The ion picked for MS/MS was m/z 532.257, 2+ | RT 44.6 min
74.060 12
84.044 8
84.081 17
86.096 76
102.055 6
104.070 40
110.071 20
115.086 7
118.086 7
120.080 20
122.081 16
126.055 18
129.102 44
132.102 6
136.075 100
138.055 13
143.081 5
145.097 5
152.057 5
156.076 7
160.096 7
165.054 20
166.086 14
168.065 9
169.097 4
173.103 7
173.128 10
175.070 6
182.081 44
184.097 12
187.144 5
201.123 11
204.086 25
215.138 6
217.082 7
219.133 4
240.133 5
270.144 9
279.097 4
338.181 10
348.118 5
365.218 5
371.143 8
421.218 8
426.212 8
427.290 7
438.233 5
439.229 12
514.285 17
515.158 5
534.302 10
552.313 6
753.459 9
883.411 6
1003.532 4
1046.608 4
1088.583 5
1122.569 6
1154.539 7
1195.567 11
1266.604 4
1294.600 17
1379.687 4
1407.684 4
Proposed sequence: SIHTITDNY - 0.99
Modifications: none | Calculated monoisotopic mass: 1062.4982 Da | Share of listed intensity explained: 39% | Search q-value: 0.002 | Stretches of unproven order: S1-I2, T6-N8
Fragment matches:
74.060 12 T immonium
84.044 8 unassigned
84.081 17 unassigned
86.096 76 L/I immonium
102.055 6 unassigned
104.070 40 unassigned
110.071 20 H immonium
115.086 7 unassigned
118.086 7 unassigned
120.080 20 unassigned
122.081 16 unassigned
126.055 18 unassigned
129.102 44 unassigned
132.102 6 unassigned
136.075 100 Y immonium
138.055 13 unassigned
143.081 5 unassigned
145.097 5 unassigned
152.057 5 unassigned
156.076 7 unassigned
160.096 7 unassigned
165.054 20 unassigned
166.086 14 unassigned
168.065 9 unassigned
169.097 4 unassigned
173.103 7 unassigned
173.128 10 a2
175.070 6 unassigned
182.081 44 y1
184.097 12 unassigned
187.144 5 unassigned
201.123 11 b2
204.086 25 unassigned
215.138 6 unassigned
217.082 7 unassigned
219.133 4 unassigned
240.133 5 unassigned
270.144 9 unassigned
279.097 4 y2-NH3
338.181 10 b3
348.118 5 unassigned
365.218 5 unassigned
371.143 8 unassigned
421.218 8 b4-H2O
426.212 8 unassigned
427.290 7 unassigned
438.233 5 unassigned
439.229 12 b4
514.285 17 unassigned
515.158 5 unassigned
534.302 10 b5-H2O
552.313 6 b5
753.459 9 unassigned
883.411 6 unassigned
1003.532 4 unassigned
1046.608 4 unassigned
1088.583 5 unassigned
1122.569 6 unassigned
1154.539 7 unassigned
1195.567 11 unassigned
1266.604 4 unassigned
1294.600 17 unassigned
1379.687 4 unassigned
1407.684 4 unassigned

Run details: Species in the dataset: Homo sapiens and Human immunodeficiency virus 1. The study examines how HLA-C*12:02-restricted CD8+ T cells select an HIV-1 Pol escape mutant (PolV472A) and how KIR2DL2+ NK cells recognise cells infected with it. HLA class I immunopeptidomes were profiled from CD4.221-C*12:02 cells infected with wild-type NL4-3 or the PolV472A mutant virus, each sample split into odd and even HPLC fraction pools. Conditions of this sample: strain: CD4.221-C*12:02; material: B lymphoblastoid cells; treatment: HIV-1 NL4-3 infection; genotype: virus wild type; time: 3 days post infection; extract: HLA class I peptides (W6/32 immunoprecipitation); fraction: even fraction pool. These are peptides measured without any protease digest. The mass spectrometer was Q Exactive HF.